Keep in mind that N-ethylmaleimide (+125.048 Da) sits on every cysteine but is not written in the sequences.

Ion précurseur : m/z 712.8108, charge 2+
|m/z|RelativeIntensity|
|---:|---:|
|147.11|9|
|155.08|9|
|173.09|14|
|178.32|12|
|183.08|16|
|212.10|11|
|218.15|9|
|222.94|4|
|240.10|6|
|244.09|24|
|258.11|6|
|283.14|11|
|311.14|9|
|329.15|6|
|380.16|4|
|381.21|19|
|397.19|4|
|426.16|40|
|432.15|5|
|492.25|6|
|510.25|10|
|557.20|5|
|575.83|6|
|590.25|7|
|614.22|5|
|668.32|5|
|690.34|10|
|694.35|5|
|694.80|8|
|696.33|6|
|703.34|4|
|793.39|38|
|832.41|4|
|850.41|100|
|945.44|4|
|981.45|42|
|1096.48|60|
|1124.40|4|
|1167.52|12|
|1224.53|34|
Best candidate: EAGADMGPWEYAK
Conf.: very high, 99%
PTMs: none
Mass error: -0.5 ppm
Intensity explained: 82%
Backbone bonds with an ion: 11 of 12
Neutral mass: 1423.607 Da
Annotated peaks:
ion	m/z
y_1	147.11
int. GP	155.08
a_2	173.09
b_2-H2O	183.08
y_2	218.15
b_3-H2O	240.10
int. GAD	244.09
b_3	258.11
b_4-H2O	311.14
b_4	329.15
y_3	381.21
y_6^2	397.19
b_5-H2O	426.16
y_4-H2O	492.25
y_4	510.25
b_6-H2O	557.20
b_7-H2O	614.22
y_5	696.33
y_6	793.39
y_7	850.41
y_8	981.45
y_9	1096.48
y_10	1167.52
y_11	1224.53

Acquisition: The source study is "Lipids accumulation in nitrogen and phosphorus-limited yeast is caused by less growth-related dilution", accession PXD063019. The study covers Yarrowia lipolytica and Rhodotorula toruloides. Sample conditions: strain: IFO0880; material: cells; method: label-free data-dependent acquisition, Orbitrap Fusion Lumos. Digestion of the proteins employed trypsin. Fragmentation by HCD.